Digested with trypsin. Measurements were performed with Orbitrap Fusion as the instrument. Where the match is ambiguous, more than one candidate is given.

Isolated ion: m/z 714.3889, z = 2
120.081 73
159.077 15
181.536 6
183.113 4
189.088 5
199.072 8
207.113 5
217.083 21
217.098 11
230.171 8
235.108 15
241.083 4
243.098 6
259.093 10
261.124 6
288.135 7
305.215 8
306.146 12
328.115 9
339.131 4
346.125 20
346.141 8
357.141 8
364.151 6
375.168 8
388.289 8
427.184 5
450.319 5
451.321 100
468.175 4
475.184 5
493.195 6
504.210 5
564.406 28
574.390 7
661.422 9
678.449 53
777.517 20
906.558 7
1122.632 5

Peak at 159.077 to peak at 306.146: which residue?
The gap amounts to 147.069; the matching residue is phenylalanine (F) at residue mass 147.068.

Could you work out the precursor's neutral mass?
(m/z − 1.00728) × 2 = 1426.763 Da.

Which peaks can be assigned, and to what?
F immonium 120.081
b(2) 159.077
internal SE-CO 189.088
internal SE-H2O 199.072
internal FS-CO 207.113
internal SE 217.083
internal FS-H2O 217.098
internal FS 235.108
internal EE-H2O 241.083
internal EE 259.093
b(3)-H2O 288.135
tag ion 305.215
b(3) 306.146
internal SEE-H2O 328.115
internal SEE 346.125
internal FSE-H2O 346.141
internal FSE 364.151
b(4)-H2O 375.168
y(1) 451.321
internal FSEE 493.195
b(5)-H2O 504.210
y(2) 564.406
y(3)-NH3 661.422
y(3) 678.449
y(4) 777.517
y(5) 906.558
y(7) 1122.632

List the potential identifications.
SAFSEEVNIK[TMTpro]
How sure: 0.99

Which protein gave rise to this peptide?
Flotillin-2 (Flot2, Q60634), residues 224 to 233.

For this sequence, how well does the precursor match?
Error +0.3 ppm vs. calculated m/z 714.3887.

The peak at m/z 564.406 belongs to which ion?
The ion y(2) gives the peak at m/z 564.406; it corresponds to the last 2 residues (IK), charge 1+.